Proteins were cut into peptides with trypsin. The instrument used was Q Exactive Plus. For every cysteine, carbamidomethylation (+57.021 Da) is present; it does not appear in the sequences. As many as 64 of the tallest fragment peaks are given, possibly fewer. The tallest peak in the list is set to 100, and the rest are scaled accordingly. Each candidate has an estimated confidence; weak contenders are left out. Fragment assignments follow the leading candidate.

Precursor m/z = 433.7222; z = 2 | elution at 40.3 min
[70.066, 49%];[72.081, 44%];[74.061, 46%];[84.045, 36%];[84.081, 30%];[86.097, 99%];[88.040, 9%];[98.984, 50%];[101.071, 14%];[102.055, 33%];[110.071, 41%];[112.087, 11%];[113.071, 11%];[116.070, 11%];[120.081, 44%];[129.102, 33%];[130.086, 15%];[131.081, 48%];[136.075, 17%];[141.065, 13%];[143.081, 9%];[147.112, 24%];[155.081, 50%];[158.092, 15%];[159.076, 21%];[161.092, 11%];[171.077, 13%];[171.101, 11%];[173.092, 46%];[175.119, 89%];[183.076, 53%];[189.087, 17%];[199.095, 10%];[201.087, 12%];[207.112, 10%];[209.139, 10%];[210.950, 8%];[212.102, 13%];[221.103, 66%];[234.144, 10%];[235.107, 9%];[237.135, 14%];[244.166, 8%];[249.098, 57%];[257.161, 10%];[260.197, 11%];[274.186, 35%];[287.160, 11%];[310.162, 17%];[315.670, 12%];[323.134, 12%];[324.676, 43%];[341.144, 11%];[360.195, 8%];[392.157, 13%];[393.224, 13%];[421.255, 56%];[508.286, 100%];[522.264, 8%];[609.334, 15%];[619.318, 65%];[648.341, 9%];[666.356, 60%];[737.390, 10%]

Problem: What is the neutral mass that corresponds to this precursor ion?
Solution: 865.430 Da, found by subtracting 1.00728 from the m/z and multiplying the difference by 2.

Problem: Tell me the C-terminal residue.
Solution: R = arginine.

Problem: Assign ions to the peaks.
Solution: {"y1 +R": 175.119, "y2 +V": 274.186, "y3 +F": 421.255, "y4 +S": 508.286, "y5 +T": 609.334, "y6 +G": 666.356, "y7 +A": 737.390, "b2 +EA": 201.087, "y1-NH3": 158.092, "y2-NH3": 257.161, "y6-H2O": 648.341, "y6-H2O²⁺": 324.676, "y7-H2O²⁺": 360.195, "b2-H2O": 183.076, "b4-H2O": 341.144, "a1": 102.055, "a2": 173.092, "immonium V": 72.081, "immonium T": 74.061, "immonium E-H2O": 84.045, "immonium R-NH3": 112.087, "immonium F": 120.081}

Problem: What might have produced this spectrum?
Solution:
1) EAGTSFVR (confidence 99%)